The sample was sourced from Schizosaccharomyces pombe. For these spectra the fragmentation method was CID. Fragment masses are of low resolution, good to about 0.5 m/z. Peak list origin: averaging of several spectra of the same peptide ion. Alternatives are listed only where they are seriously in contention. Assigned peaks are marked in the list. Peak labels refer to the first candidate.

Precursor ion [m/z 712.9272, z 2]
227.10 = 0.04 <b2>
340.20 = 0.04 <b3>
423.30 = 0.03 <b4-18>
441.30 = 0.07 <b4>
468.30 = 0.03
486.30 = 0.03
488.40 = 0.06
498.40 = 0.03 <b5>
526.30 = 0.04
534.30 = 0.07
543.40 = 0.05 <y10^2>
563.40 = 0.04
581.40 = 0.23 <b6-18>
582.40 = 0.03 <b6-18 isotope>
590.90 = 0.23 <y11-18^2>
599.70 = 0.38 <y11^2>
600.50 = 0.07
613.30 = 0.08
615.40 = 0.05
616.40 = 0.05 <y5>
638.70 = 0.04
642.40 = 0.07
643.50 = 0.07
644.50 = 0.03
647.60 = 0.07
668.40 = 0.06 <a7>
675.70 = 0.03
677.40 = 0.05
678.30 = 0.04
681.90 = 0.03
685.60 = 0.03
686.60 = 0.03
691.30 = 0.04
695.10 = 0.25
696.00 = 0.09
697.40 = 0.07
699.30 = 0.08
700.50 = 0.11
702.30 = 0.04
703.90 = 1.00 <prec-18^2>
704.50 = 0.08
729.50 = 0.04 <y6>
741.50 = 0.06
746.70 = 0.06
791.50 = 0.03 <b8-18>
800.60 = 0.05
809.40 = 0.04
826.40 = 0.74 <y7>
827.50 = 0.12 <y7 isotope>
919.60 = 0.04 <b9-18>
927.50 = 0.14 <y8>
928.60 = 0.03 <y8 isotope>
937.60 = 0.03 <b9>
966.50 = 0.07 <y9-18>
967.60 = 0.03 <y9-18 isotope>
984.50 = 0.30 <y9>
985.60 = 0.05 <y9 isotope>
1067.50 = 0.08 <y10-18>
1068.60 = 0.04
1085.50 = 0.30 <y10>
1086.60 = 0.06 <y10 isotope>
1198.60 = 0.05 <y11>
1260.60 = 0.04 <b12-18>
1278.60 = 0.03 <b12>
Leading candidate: LLLTGTPLQNNLK (possible); alternatively LLITGTPLQNNLK (possible)
Leucine and isoleucine cannot be told apart here.